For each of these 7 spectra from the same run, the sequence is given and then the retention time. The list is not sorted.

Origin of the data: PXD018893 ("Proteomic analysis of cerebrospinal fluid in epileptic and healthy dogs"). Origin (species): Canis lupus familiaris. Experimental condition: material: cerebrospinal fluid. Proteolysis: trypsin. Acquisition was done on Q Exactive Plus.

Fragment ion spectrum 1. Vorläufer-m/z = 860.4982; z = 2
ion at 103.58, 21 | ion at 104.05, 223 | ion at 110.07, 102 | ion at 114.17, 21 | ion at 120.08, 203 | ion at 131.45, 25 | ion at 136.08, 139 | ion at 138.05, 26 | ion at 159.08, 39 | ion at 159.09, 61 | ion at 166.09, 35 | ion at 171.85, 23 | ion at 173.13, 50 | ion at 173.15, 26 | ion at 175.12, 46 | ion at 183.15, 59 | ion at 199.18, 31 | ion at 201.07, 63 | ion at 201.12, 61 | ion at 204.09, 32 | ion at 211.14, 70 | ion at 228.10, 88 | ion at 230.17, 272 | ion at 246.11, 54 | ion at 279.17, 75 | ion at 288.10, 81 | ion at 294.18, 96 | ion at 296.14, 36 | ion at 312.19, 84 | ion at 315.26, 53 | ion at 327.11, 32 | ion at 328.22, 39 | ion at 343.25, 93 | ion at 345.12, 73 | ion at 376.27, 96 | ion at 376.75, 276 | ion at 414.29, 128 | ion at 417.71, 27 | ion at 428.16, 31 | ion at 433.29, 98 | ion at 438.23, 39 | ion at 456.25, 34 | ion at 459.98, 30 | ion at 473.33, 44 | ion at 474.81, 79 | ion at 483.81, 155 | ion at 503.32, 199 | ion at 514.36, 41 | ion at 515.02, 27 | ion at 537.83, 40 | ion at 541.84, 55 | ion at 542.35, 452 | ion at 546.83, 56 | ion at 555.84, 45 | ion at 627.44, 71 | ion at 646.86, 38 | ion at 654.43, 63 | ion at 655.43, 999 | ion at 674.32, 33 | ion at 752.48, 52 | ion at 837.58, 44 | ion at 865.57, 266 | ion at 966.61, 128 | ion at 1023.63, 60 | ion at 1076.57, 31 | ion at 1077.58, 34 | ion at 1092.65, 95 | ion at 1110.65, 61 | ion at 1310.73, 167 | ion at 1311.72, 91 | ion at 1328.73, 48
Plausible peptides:
1. (+229.16)-IAQLPLTGSMSIIF (confidence 99%)
Peaks accounted for: 104.05 [Imm-M], 120.08 [Imm-F], 159.08 [int TG], 166.09 [y1], 173.13 [int SI-CO], 183.15 [int LP-CO], 201.12 [int SI], 211.14 [int LP], 228.10 [int TGS-H2O], 230.17 [intact tag], 246.11 [int TGS], 279.17 [y2], 294.18 [int PLT-H2O], 312.19 [int PLT], 315.26 [a1], 343.25 [b1], 414.29 [b2], 514.36 [a3], 542.35 [b3], 627.44 [a4], 655.43 [b4], 752.48 [b5], 837.58 [a6], 865.57 [b6], 966.61 [b7], 1023.63 [b8], 1092.65 [b9-H2O], 1110.65 [b9], 1310.73 [b11-H2O], 1311.72 [b11-NH3], 1328.73 [b11]
RT (min): 134.1

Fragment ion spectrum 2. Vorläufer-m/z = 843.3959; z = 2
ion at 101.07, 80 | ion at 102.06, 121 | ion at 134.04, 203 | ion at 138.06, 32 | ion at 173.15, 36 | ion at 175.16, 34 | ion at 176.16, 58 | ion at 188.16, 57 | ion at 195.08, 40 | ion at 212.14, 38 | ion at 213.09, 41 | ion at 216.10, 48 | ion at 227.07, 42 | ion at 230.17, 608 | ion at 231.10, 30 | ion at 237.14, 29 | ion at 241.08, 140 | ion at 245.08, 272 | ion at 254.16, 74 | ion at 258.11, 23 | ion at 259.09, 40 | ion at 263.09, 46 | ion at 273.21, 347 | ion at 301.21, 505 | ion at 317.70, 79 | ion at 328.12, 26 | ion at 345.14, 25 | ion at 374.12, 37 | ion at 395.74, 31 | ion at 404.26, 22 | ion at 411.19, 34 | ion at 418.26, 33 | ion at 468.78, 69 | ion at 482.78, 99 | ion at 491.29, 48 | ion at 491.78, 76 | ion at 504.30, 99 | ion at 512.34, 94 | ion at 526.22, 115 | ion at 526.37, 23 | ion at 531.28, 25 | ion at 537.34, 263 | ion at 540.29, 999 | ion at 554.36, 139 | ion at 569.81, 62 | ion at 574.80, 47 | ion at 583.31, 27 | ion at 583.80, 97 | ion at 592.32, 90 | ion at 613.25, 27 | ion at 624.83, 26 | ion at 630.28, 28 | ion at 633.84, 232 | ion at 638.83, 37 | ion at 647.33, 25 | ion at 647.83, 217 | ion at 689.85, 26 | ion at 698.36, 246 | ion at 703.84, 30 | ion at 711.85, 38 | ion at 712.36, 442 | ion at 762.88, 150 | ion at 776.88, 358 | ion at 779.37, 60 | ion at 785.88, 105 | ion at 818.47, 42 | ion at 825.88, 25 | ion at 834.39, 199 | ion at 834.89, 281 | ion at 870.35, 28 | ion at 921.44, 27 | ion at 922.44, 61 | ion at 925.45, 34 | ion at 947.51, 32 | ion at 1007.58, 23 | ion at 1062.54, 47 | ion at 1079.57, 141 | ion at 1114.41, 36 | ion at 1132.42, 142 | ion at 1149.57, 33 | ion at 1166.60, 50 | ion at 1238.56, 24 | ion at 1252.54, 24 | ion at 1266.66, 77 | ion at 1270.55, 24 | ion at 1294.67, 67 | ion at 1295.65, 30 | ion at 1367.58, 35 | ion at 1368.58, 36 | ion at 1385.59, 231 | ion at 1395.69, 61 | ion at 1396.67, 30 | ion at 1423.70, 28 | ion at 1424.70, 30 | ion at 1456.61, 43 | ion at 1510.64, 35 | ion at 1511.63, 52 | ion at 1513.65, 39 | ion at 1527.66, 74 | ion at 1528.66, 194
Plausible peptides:
1. (+229.16)-APRPPSEDSQEED (confidence 99%)
Peaks accounted for: 101.07 [Imm-Q], 102.06 [Imm-E], 134.04 [y1], 216.10 [int SQ], 230.17 [intact tag], 231.10 [int EE-CO], 241.08 [int EE-H2O], 245.08 [y2-H2O], 254.16 [int PR], 258.11 [int QE], 259.09 [int EE], 263.09 [y2], 273.21 [a1], 301.21 [b1], 345.14 [int SQE], 374.12 [y3-H2O], 411.19 [int PPSE], 418.26 [b6²⁺], 482.78 [b7²⁺], 526.22 [int PPSED], 526.37 [a3], 531.28 [b8-H2O²⁺], 537.34 [b3-NH3], 540.29 [b8²⁺], 554.36 [b3], 574.80 [b9-H2O²⁺], 583.80 [b9²⁺], 613.25 [int PPSEDS], 638.83 [b10-H2O²⁺], 647.83 [b10²⁺], 703.84 [b11-NH3²⁺], 712.36 [b11²⁺], 776.88 [b12²⁺], 818.47 [b6-NH3], 834.39 [precursor-H2O²⁺], 834.89 [precursor-NH3²⁺], 947.51 [b7-NH3], 1062.54 [b8-NH3], 1079.57 [b8], 1114.41 [y10-H2O], 1132.42 [y10], 1149.57 [b9-NH3], 1166.60 [b9], 1266.66 [a10], 1294.67 [b10], 1367.58 [y12-H2O], 1368.58 [y12-H2O isotope], 1385.59 [y12], 1423.70 [b11], 1424.70 [b11 isotope]
RT (min): 49.9

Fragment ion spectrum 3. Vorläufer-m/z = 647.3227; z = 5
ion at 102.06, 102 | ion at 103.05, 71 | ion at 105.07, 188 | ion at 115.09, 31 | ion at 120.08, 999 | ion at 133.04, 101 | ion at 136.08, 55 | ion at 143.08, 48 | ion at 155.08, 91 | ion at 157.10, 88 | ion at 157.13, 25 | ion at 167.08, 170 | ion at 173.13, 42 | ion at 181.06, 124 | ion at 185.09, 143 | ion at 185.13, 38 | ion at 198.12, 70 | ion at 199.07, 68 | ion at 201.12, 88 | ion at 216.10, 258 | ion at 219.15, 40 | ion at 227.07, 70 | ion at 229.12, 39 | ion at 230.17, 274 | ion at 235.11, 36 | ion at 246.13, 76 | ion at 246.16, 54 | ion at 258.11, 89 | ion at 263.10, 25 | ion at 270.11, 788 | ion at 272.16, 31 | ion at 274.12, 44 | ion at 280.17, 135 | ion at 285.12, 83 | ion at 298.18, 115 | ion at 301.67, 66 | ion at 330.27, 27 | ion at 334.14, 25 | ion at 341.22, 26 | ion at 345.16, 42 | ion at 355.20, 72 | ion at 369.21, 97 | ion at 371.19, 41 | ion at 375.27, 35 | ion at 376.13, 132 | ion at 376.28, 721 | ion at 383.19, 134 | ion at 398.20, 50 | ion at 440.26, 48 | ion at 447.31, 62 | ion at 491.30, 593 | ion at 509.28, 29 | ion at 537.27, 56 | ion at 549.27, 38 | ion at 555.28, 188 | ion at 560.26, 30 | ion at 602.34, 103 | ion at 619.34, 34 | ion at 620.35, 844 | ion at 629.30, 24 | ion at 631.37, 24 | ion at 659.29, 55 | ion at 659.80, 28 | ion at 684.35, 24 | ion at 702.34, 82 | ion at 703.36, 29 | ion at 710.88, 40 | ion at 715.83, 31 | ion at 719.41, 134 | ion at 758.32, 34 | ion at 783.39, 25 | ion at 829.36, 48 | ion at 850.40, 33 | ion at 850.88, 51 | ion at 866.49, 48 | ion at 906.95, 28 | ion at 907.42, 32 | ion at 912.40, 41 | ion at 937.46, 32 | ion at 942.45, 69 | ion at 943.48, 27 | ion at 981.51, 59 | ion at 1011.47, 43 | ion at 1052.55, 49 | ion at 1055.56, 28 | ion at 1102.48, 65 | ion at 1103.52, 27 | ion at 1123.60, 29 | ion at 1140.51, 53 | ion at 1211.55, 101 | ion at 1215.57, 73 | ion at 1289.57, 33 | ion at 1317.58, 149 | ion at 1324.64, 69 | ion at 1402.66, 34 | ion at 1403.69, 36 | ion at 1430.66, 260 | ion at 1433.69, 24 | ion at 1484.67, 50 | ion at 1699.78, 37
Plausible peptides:
1. SQC(+57.02)LAEVERDELPGDLPSLAADFVEDK(+229.16) (confidence 99%)
Peaks accounted for: 102.06 [Imm-E], 115.09 [int AA-CO], 120.08 [Imm-F], 133.04 [Imm-C(cam)], 143.08 [int AA], 155.08 [int PG], 157.10 [int PS-CO], 157.13 [int LA-CO], 167.08 [int PS-H2O], 173.13 [int SL-CO], 185.09 [int PS], 185.13 [int LA], 199.07 [b2-NH3], 201.12 [int SL], 216.10 [b2], 229.12 [int EV], 230.17 [intact tag], 235.11 [int DF-CO], 246.13 [int C(+57.02)L-CO], 246.16 [y2²⁺], 258.11 [int AAD], 263.10 [int DF], 270.11 [int PGD], 272.16 [int SLA], 274.12 [int C(+57.02)L], 280.17 [int LPS-H2O], 298.18 [int LPS], 301.67 [y3-H2O²⁺], 345.16 [int C(+57.02)LA], 369.21 [int PSLA], 371.19 [int LAAD], 376.13 [b3], 376.28 [y1], 383.19 [int LPGD], 491.30 [y2], 555.28 [int PSLAAD], 602.34 [y3-H2O], 620.35 [y3], 659.29 [b11²⁺], 710.88 [y11²⁺], 715.83 [b12²⁺], 719.41 [y4], 866.49 [y5], 981.51 [y6], 1052.55 [y7], 1317.58 [b11], 1402.66 [a12], 1430.66 [b12], 1699.78 [b15]
RT (min): 112.4

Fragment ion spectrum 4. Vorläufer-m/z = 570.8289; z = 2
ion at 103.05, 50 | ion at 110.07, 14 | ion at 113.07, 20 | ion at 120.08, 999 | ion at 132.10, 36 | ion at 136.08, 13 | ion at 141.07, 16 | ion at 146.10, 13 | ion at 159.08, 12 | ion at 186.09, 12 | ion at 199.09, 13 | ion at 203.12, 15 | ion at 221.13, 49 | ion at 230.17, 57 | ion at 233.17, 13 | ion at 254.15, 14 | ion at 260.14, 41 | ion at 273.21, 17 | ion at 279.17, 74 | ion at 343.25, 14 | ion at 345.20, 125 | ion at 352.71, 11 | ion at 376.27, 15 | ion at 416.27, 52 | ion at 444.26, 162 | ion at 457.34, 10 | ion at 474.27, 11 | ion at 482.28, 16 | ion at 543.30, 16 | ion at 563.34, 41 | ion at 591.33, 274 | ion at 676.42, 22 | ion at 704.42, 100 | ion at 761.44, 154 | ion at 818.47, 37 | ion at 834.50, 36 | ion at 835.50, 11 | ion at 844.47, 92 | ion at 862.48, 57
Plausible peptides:
1. (+229.16)-DVFLGTFL (confidence 99%)
Peaks accounted for: 120.08 [Imm-F], 132.10 [y1], 141.07 [int GT-H2O], 159.08 [int GT], 230.17 [intact tag], 279.17 [y2], 345.20 [b1], 416.27 [a2], 444.26 [b2], 563.34 [a3], 591.33 [b3], 676.42 [a4], 704.42 [b4], 761.44 [b5], 844.47 [b6-H2O], 862.48 [b6]
RT (min): 127.7

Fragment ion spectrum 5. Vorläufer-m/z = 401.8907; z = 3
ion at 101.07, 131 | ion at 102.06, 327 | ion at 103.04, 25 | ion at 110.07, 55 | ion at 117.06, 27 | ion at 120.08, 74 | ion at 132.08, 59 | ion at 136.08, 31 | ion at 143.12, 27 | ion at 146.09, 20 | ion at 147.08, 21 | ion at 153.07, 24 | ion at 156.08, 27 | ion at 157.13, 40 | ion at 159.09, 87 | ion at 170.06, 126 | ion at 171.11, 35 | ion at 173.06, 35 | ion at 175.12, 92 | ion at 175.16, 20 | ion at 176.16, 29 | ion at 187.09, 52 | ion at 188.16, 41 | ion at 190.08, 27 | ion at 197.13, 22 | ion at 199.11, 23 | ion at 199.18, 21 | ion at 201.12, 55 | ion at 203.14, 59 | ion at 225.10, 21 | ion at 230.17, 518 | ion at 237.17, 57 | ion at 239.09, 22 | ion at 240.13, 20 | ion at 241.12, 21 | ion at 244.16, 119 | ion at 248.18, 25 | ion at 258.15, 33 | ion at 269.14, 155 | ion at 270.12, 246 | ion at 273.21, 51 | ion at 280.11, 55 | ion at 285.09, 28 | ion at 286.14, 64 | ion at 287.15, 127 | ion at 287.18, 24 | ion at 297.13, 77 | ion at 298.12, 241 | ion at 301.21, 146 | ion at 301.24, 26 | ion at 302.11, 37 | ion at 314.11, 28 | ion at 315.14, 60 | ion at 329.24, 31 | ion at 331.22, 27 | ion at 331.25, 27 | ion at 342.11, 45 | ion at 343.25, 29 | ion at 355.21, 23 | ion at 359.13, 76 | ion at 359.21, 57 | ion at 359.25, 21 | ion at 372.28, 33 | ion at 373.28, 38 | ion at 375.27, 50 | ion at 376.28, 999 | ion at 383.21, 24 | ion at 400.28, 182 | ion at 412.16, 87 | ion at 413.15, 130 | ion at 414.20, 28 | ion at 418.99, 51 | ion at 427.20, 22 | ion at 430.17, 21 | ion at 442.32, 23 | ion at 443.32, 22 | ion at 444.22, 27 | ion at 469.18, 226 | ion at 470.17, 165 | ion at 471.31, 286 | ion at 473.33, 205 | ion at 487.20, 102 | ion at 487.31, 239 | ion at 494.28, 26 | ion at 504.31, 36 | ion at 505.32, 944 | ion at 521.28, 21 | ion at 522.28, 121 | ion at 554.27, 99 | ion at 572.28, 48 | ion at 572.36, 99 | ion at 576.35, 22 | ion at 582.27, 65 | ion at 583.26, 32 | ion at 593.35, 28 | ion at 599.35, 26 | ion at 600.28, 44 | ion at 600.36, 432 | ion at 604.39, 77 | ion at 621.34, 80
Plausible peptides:
1. QWDGLVEK(+229.16) (confidence 99%)
Peaks accounted for: 101.07 [a1], 102.06 [Imm-E], 143.12 [int GL-CO], 159.09 [Imm-W], 171.11 [int GL], 173.06 [int DG], 230.17 [intact tag], 244.16 [y2-H2O²⁺], 286.14 [int DGL], 287.15 [a2], 297.13 [b2-H2O], 298.12 [b2-NH3], 302.11 [int WD], 315.14 [b2], 359.13 [int WDG], 359.25 [y1-NH3], 376.28 [y1], 412.16 [b3-H2O], 413.15 [b3-NH3], 430.17 [b3], 469.18 [b4-H2O], 470.17 [b4-NH3], 487.20 [b4], 487.31 [y2-H2O], 505.32 [y2], 582.27 [b5-H2O], 600.28 [b5], 604.39 [y3]
RT (min): 75.2

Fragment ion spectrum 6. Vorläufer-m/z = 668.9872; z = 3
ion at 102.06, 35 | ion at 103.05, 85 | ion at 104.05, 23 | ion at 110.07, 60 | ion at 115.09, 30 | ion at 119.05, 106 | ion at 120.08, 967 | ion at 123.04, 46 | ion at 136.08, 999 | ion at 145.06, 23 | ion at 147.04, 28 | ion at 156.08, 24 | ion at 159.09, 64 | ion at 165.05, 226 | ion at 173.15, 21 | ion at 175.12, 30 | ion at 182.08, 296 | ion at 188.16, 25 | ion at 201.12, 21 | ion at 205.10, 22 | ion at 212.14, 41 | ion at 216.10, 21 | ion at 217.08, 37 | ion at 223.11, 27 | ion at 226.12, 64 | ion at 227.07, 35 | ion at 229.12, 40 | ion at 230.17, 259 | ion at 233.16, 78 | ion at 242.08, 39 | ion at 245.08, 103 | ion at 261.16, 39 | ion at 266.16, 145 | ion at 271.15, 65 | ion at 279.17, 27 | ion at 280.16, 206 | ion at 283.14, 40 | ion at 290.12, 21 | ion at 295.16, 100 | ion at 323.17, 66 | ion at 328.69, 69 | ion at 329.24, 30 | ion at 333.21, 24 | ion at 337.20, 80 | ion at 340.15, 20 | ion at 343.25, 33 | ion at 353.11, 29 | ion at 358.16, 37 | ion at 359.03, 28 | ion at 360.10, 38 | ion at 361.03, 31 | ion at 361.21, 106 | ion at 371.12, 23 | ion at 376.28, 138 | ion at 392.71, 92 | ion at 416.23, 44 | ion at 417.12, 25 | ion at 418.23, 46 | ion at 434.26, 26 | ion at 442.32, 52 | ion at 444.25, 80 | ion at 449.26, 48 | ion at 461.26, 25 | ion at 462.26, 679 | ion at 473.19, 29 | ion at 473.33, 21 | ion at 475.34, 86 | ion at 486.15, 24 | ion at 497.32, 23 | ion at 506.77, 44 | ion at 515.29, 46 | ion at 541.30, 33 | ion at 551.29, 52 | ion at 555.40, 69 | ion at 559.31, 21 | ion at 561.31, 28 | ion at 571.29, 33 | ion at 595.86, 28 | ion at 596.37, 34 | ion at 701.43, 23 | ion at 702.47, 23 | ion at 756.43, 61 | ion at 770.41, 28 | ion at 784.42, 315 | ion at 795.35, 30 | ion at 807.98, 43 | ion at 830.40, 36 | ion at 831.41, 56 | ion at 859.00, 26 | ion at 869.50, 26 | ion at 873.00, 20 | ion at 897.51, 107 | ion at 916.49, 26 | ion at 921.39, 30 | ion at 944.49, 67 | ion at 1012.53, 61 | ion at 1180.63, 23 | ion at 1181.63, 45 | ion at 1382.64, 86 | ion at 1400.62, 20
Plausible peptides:
1. (+229.16)-MTPPQLDEDGSYFLY (confidence 99%)
Peaks accounted for: 102.06 [Imm-E], 104.05 [Imm-M], 120.08 [Imm-F], 136.08 [Imm-Y], 145.06 [int GS], 182.08 [y1], 201.12 [int LD-CO], 217.08 [int DE-CO], 226.12 [int PQ], 227.07 [int DE-H2O], 229.12 [int LD], 230.17 [intact tag], 233.16 [int FL-CO], 245.08 [int DE], 261.16 [int FL], 295.16 [y2], 323.17 [int PPQ], 333.21 [a1], 340.15 [int LDE-H2O], 358.16 [int LDE], 360.10 [int DED], 361.21 [b1], 417.12 [int DEDG], 434.26 [a2], 444.25 [b2-H2O], 462.26 [b2], 473.19 [int LDED], 541.30 [b3-H2O], 551.29 [int PPQLD], 559.31 [b3], 756.43 [a5], 784.42 [b5], 869.50 [a6], 897.51 [b6], 1012.53 [b7], 1382.64 [b11-H2O]
RT (min): 117.7

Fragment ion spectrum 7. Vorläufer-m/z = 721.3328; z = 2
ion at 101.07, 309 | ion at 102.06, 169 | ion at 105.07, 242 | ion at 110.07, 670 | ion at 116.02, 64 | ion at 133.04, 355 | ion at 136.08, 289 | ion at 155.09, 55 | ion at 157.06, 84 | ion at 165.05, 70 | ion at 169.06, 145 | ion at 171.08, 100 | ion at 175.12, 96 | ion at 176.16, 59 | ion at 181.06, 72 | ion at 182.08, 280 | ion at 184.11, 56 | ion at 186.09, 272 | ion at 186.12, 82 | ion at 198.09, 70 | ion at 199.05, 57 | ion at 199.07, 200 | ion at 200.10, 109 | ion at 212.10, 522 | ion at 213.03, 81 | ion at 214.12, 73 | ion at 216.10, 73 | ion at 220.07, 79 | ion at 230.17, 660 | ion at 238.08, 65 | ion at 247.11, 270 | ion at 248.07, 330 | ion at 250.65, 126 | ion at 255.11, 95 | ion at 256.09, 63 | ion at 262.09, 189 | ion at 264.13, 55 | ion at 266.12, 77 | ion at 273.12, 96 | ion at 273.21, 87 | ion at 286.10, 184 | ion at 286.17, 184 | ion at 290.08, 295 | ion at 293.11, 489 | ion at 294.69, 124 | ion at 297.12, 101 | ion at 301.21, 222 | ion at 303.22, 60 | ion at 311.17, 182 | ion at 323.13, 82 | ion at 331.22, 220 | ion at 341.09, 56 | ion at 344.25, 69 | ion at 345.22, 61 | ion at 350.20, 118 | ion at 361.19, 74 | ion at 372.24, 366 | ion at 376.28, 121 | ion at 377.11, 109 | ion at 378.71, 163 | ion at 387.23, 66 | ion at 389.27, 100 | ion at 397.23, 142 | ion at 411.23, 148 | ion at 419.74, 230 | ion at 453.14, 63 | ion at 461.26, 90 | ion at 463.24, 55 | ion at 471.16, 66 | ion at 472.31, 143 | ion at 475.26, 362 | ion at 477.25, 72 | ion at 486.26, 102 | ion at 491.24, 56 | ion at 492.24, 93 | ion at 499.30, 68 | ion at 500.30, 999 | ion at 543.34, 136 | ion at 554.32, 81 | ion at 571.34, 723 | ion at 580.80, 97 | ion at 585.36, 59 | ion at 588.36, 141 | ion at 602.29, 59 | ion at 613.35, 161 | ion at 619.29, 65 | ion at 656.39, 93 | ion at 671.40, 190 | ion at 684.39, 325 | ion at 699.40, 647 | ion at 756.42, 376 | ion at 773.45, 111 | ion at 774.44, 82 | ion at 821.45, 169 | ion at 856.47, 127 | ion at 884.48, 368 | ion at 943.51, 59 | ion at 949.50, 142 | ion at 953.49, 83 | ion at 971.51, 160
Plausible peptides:
1. (+229.16)-AAQAQGQSC(+57.02)EY (confidence 99%)
Peaks accounted for: 101.07 [Imm-Q], 102.06 [Imm-E], 133.04 [Imm-C(cam)], 136.08 [Imm-Y], 182.08 [y1], 230.17 [intact tag], 255.11 [int GQS-H2O], 273.12 [int GQS], 273.21 [a1], 293.11 [y2-H2O], 301.21 [b1], 344.25 [a2], 372.24 [b2], 377.11 [int SC(+57.02)E], 453.14 [y3-H2O], 471.16 [y3], 472.31 [a3], 500.30 [b3], 543.34 [a4], 554.32 [b4-NH3], 571.34 [b4], 671.40 [a5], 699.40 [b5], 756.42 [b6], 884.48 [b7], 953.49 [b8-H2O], 971.51 [b8]
RT (min): 55.1